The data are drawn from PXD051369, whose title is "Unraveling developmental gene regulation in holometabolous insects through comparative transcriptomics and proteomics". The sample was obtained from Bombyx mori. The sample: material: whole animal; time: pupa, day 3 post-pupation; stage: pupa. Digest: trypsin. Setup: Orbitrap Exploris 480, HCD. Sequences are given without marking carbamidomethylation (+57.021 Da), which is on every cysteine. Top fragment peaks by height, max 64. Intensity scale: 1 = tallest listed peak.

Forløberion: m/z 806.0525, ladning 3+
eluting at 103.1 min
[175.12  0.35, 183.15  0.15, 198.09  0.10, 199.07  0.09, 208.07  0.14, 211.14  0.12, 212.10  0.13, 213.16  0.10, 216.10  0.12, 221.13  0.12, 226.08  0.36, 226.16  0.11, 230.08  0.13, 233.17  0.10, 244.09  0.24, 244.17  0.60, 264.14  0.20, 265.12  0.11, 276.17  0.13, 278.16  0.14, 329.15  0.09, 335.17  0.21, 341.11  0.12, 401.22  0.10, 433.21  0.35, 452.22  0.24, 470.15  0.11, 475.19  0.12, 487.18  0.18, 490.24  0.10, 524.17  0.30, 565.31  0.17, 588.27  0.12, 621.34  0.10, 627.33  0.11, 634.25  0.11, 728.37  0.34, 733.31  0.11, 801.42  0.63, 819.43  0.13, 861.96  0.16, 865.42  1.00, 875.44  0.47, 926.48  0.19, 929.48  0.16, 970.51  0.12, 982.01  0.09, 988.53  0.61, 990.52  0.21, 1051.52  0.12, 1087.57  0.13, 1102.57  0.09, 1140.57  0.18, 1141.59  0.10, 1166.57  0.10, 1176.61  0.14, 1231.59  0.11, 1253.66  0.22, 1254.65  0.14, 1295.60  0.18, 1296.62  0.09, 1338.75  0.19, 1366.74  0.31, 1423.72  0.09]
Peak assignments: 216.10 = a2 | 226.08 = b2-H2O | 244.09 = b2 | 278.16 = y2 | 341.11 = b3-NH3 | 433.21 = y7++ | 470.15 = b4-NH3 | 475.19 = PM(+15.99)TE internal | 487.18 = b4 | 490.24 = NEFV internal | 621.34 = y5 | 634.25 = b5 | 733.31 = b6 | 801.42 = y7-CH4SO | 865.42 = y7 | 1051.52 = y9 | 1231.59 = y11-CH4SO | 1295.60 = y11
Possible peptides:
#1 (+42.01)-NSNEFVIFKEDSVPM(+15.99)TEIMK 35%
Measured neutral mass: 2415.136 Da